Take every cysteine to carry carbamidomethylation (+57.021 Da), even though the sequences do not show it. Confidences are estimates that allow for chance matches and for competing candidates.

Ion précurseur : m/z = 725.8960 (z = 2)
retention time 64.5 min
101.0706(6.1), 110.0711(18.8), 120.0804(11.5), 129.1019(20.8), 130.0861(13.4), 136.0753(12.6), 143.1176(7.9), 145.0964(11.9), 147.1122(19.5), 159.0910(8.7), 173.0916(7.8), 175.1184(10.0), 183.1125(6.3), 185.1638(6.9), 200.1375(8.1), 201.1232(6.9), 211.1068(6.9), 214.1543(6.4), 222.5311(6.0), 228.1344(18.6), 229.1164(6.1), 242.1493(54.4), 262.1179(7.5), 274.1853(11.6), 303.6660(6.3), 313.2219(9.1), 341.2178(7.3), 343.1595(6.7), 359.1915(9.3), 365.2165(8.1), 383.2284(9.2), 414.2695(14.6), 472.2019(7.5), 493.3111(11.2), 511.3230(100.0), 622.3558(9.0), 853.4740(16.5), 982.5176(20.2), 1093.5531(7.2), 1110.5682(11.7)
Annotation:
y1+ +K	147.1122
y4+ +PGL	414.2695
y5+ +P	511.3230
y8+ +DVQ	853.4740
y9+ +E	982.5176
y10+ +Q	1110.5682
b3+ +AGI	242.1493
b4+ +V	341.2178
y1-H2O+	129.1019
y1-NH3+	130.0861
y6-NH3+	622.3558
y10-NH3+	1093.5531
a2+	101.0706
a3+	214.1543
a4+	313.2219
VQ-CO internal	200.1375
VQ internal	228.1344
DVQ internal	343.1595
PPGL internal	365.2165
VQED internal	472.2019
Suggested sequence: AGIVQEDVQPPGLK (confidence 99%)
Mods: none
Calculated mass: 1449.7827 Da
Precursor mass error: -3.6 ppm
Intensity explained: 67%
Cleavages seen: 7 of 13
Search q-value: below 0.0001
Source protein: Small integral membrane protein 20 (SMIM20, Q8N5G0)
Protein positions: 45-58
Organism: Homo sapiens
Measured neutral mass: 1449.777 Da
Residues the ladder does not order: A1-I3, D7-Q9, P11-L13

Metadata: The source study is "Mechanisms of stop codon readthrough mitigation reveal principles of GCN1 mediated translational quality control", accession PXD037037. Species in the dataset: Caenorhabditis elegans and Homo sapiens. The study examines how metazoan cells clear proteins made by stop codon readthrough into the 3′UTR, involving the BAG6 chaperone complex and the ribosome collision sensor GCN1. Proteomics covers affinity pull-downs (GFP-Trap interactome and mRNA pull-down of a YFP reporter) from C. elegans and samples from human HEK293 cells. Peptides were produced with trypsin as the protease. Mass spectrometer Q Exactive HF, fragmentation HCD.